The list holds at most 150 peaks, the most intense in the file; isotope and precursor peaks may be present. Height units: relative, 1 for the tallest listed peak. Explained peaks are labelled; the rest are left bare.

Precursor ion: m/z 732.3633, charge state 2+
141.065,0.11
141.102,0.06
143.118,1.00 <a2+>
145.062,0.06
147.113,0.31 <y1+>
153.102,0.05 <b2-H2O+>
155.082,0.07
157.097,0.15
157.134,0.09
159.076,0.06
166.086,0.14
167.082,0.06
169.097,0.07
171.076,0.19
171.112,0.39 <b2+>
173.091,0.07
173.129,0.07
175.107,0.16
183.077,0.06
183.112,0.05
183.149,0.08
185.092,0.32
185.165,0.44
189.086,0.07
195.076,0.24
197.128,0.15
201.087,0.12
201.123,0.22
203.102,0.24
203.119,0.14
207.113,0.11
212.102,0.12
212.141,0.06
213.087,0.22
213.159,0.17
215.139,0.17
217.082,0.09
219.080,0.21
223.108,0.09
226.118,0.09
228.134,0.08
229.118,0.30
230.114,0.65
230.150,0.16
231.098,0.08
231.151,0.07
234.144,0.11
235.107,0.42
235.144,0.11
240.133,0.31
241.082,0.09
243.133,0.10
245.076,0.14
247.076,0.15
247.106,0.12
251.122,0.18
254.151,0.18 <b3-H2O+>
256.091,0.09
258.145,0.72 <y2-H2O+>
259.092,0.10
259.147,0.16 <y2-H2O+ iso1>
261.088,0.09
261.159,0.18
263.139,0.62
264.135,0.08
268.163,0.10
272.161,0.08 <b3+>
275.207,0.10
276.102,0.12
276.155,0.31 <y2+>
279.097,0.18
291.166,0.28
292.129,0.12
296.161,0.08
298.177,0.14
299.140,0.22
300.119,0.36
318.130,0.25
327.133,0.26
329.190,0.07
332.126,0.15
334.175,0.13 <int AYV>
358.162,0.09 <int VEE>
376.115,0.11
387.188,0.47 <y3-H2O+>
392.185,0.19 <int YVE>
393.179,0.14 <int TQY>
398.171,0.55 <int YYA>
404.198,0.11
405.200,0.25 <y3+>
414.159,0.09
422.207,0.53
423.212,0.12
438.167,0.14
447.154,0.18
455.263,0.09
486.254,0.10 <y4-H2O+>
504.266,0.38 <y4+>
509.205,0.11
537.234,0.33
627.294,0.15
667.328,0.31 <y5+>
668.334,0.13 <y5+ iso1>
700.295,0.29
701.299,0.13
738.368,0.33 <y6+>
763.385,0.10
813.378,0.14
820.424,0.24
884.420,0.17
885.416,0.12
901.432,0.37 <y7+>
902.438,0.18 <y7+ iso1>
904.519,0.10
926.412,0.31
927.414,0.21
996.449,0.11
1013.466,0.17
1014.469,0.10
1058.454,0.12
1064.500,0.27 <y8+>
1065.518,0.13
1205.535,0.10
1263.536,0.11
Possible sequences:
1) GITQYYAYVEEK, 0.90
Modified residues: none; Formula: C68H98N14O22; Precursor mass error: +9.6 ppm; Explained intensity: 31%; Cleavages seen: 10 of 11; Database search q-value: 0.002; Protein's organism: Madurella mycetomatis; Observed mass: 1462.712 Da; Order taken from the database: G1-I2

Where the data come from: This sample is of Madurella mycetomatis origin. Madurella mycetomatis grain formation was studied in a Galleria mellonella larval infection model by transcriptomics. The sample: strain: MM55; material: mycelia; treatment: iron limitation; time: 7 days; medium: iron-deplete yeast nitrogen base with glucose and glutamine, pH 6.5; extract: SDS lysate, FASP tryptic digest. Digestion was done with trypsin. Acquired on Q Exactive with HCD.